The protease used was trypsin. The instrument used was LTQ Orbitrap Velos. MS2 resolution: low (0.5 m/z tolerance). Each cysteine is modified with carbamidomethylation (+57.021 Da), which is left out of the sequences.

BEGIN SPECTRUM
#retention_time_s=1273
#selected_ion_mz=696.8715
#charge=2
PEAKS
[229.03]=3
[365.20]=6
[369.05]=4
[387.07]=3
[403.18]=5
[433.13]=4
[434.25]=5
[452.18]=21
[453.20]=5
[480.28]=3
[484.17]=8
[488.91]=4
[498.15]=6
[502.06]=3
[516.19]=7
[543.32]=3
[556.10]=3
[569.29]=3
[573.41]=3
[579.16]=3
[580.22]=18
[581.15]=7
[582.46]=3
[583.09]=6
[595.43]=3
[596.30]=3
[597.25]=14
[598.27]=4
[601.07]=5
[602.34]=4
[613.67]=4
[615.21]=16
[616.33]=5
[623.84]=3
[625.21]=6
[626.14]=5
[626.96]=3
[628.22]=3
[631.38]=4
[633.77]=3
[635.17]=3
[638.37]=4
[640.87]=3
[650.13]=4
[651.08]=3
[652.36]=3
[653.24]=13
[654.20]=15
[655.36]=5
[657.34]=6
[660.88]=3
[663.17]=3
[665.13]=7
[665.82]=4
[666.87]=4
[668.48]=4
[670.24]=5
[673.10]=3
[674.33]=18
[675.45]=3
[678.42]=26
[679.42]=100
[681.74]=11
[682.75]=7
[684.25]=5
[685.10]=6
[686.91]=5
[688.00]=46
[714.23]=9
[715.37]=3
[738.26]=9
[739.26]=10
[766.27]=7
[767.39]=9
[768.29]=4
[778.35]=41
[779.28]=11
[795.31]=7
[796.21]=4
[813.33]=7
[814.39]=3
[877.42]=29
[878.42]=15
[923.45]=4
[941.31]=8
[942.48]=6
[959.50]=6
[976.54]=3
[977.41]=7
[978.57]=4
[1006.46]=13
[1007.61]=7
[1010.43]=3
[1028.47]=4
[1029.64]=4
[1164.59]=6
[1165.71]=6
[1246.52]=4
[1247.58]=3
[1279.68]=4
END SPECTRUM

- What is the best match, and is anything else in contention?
  IDGTEVVVQSFAK
ID confidence: 0.99
Close rivals: n/a

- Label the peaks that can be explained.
  365.20 [y3] | 452.18 [y4] | 580.22 [y5] | 679.42 [y6] | 778.35 [y7] | 877.42 [y8] | 1006.46 [y9] | 1164.59 [y11] | 229.03 [b2] | 387.07 [b4] | 516.19 [b5] | 615.21 [b6] | 714.23 [b7] | 813.33 [b8] | 1028.47 [b10] | 1246.52 [b12] | 369.05 [b4-H2O] | 498.15 [b5-H2O] | 597.25 [b6-H2O] | 795.31 [b8-H2O] | 923.45 [b9-H2O] | 1010.43 [b10-H2O] | 688.00 [parent-H2O++] | 453.20 [y4 isotope] | 581.15 [y5 isotope] | 598.27 [b6-H2O isotope] | 616.33 [b6 isotope] | 715.37 [b7 isotope] | 779.28 [y7 isotope] | 796.21 [b8-H2O isotope] | 814.39 [b8 isotope] | 878.42 [y8 isotope] | 1007.61 [y9 isotope] | 1165.71 [y11 isotope] | 1247.58 [b12 isotope]

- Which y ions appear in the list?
  y3, y4, y5, y6, y7, y8, y9 and y11.